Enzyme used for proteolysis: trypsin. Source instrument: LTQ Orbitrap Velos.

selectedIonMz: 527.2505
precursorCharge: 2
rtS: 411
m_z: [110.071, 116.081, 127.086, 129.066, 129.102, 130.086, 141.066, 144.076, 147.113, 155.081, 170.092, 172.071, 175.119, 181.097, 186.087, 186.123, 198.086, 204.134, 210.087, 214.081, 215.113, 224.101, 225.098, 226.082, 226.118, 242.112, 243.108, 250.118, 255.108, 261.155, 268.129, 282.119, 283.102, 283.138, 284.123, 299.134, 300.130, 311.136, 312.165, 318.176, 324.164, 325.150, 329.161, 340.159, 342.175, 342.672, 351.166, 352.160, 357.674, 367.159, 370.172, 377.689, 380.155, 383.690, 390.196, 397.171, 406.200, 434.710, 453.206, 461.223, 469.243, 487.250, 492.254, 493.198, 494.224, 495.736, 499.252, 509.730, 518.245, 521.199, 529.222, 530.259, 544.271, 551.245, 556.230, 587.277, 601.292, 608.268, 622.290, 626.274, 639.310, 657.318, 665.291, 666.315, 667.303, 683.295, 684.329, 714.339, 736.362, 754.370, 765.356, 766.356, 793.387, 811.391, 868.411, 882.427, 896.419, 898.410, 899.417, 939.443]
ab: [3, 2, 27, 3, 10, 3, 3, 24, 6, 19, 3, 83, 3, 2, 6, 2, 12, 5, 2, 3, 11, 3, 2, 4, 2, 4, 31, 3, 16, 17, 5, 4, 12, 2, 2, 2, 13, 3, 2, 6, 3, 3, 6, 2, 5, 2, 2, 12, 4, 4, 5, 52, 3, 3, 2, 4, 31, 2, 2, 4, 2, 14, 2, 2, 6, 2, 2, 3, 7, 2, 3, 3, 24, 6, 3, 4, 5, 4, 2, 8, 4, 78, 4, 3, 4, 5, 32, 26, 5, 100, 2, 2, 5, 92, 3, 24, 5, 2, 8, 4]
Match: GPSGAPGPDGNK
Reliability: 0.99
Also possible: nothing close
Modifications: none
Elemental formula: C43H68N14O17
Cleavages seen: 9 of 11
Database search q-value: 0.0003
Precursor neutral mass: 1052.486 Da
Order taken from the database: G1-P2, P8-D9
Peak labels: 127.086 a2; 129.102 y1-H2O; 130.086 y1-NH3; 147.113 y1; 155.081 b2; 224.101 b3-H2O; 242.112 b3; 261.155 y2; 299.134 b4; 318.176 y3; 342.175 a5; 342.672 y7^2; 352.160 b5-H2O; 370.172 b5; 518.245 p-H2O^2; 530.259 y5; 587.277 y6; 666.315 y7-H2O; 667.303 y7-NH3; 684.329 y7; 899.417 y10